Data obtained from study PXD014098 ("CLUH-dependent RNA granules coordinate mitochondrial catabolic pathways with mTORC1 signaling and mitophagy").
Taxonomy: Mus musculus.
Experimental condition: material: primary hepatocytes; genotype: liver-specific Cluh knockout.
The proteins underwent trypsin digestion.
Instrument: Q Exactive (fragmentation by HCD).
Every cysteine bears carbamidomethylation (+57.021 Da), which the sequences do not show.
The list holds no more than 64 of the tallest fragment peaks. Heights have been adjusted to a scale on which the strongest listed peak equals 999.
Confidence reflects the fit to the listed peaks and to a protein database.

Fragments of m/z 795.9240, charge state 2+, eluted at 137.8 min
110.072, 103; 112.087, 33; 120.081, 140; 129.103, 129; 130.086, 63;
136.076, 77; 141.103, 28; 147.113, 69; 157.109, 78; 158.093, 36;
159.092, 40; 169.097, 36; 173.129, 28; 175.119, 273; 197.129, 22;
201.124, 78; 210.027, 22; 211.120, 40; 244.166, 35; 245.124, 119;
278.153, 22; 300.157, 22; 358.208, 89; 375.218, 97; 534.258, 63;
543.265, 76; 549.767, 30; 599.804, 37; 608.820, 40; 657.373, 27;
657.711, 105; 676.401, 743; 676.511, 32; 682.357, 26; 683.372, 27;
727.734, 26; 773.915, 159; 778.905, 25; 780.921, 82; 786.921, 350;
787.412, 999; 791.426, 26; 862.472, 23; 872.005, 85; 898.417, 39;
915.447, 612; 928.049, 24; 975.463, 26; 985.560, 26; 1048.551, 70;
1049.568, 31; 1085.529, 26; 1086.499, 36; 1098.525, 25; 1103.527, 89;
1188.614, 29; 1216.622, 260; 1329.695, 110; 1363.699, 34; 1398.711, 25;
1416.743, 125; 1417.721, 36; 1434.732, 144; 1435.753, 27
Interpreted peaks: 175.119 [y1] | 676.401 [y6] | 791.426 [y7] | 862.472 [y8] | 1048.551 [y9] | 1363.699 [y12] | 682.357 [y12^2] | 1434.732 [y13] | 375.218 [b3] | 915.447 [b8] | 1103.527 [b10] | 1216.622 [b11] | 608.820 [b11^2] | 1329.695 [b12] | 1416.743 [b13] | 157.109 [y1-H2O] | 158.093 [y1-NH3] | 245.124 [y2-NH3] | 358.208 [y3-NH3] | 1417.721 [y13-NH3] | 211.120 [b2-NH3] | 898.417 [b8-NH3] | 1085.529 [b10-H2O] | 1086.499 [b10-NH3] | 543.265 [b10-H2O^2] | 599.804 [b11-H2O^2] | 1398.711 [b13-H2O] | 1188.614 [a11] | 786.921 [p-H2O^2] | 787.412 [p-NH3^2] | 141.103 [int. PA-CO] | 169.097 [int. PA] | 173.129 [int. SI-CO] | 201.124 [int. SI] | 112.087 [imm(R-NH3)] | 120.081 [imm(F)] | 159.092 [imm(W)]
Rank 1: RAFPAWADTSILSR
Probability correct: 99%
Modifications: none
Mass error: +1.3 ppm
Bond coverage: 11 of 13
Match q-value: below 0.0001
Protein's organism: Mus musculus
Observed mass: 1589.833 Da